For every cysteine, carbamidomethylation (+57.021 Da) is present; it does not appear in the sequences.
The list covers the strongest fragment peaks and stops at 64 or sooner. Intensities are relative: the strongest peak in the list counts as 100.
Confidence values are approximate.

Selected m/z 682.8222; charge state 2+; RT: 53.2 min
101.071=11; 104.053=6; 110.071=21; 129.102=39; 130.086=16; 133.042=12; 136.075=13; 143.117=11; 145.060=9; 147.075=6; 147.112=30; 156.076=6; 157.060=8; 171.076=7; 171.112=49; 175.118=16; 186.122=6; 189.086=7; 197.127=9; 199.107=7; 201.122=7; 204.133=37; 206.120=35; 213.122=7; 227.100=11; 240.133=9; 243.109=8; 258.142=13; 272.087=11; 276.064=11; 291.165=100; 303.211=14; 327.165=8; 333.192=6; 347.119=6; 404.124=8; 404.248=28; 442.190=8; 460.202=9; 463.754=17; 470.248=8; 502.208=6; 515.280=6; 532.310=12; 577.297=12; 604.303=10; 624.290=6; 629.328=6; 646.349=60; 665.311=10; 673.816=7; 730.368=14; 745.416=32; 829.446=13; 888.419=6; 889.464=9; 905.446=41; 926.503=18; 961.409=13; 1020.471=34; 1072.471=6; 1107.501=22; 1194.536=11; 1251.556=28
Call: LGSSDCVNQISGK
How sure: near certain
Could also be: none in contention
Theoretical neutral mass: 1363.6402 Da
Precursor mass error: -7.6 ppm
Bonds covered: 12 of 12
Protein match: Oxysterol-binding protein-related protein 8 (OSBPL8, Q9BZF1)
Neutral mass: 1363.630 Da
Peak annotations: [(291.165, "y3"), (646.349, "y6"), (171.112, "b2"), (905.446, "y8"), (129.102, "y1-H2O"), (204.133, "y2"), (1020.471, "y9"), (745.416, "y7"), (147.112, "y1"), (1251.556, "y12"), (404.248, "y4"), (1107.501, "y10"), (130.086, "y1-NH3"), (258.142, "b3"), (532.310, "y5"), (133.042, "imm(C(cam))"), (1194.536, "y11"), (143.117, "a2"), (276.064, "internal DC"), (101.071, "imm(Q)"), (145.060, "internal GS"), (240.133, "b3-H2O"), (460.202, "b5"), (327.165, "b4-H2O"), (243.109, "internal NQ"), (442.190, "b5-H2O"), (201.122, "internal IS"), (673.816, "precursor-H2O^2"), (502.208, "internal CVNQ"), (888.419, "y8-NH3"), (515.280, "y5-NH3"), (186.122, "y2-H2O"), (347.119, "internal GSSD")]

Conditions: Biological source: Homo sapiens. Experimental condition: strain: OVISE; material: cultured cells; genotype: ARID1A mutant with tet-inducible wild-type ARID1A; treatment: doxycycline (ARID1A induction); dose: 1 µg/ml; time: 96 h; medium: RPMI 1640 with 10% fetal calf serum. Note that fragmentation was by HCD.